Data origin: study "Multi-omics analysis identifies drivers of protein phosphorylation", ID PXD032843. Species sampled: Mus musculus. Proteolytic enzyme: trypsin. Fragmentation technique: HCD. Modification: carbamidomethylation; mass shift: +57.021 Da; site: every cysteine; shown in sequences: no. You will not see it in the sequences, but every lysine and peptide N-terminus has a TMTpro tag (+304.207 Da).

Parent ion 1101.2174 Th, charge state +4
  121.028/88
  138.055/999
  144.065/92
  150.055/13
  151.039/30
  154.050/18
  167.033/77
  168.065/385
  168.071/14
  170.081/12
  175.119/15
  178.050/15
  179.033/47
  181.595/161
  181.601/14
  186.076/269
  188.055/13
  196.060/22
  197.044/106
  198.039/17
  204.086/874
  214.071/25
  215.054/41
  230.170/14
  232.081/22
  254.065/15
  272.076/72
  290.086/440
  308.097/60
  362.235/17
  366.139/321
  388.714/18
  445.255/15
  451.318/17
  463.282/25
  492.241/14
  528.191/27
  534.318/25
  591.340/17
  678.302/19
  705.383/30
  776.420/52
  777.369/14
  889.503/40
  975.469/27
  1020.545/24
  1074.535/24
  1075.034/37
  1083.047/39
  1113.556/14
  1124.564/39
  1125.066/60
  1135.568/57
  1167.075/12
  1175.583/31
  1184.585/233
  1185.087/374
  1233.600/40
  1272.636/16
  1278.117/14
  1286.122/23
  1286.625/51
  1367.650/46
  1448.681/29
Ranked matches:
* GTAGNALMDGASQLVGEN[Glycan:HexNAc4Hex5NeuGc2]R, probability 0.90
PTMs: an N-glycan of composition HexNAc4Hex5NeuGc2 on N18
Elemental formula: C166[13C]7H286N32[15N]2O95S
Calculated monoisotopic mass: 4400.8490 Da
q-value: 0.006
Protein match: Fibrinogen beta chain (Fgb, Q8K0E8)
Residues: 367-385
Measured neutral mass: 4400.840 Da
Annotated peaks: 175.119 (y1+), 362.235 (b1+), 463.282 (b2+), 534.318 (b3+), 591.340 (b4+), 705.383 (b5+), 776.420 (b6+), 889.503 (b7+), 1020.545 (b8+), 1135.568 (b9+), 138.055 (HexNAc fragment), 144.065 (HexNAc fragment), 168.065 (HexNAc-2H2O), 186.076 (HexNAc-H2O), 204.086 (HexNAc), 290.086 (NeuGc-H2O), 308.097 (NeuGc), 366.139 (HexHexNAc), 528.191 (Hex2HexNAc), 1083.047 (Y0++), 1184.585 (Y1++), 1286.122 (Y2++), 1185.087 (Y1++ isotope), 1286.625 (Y2++ isotope)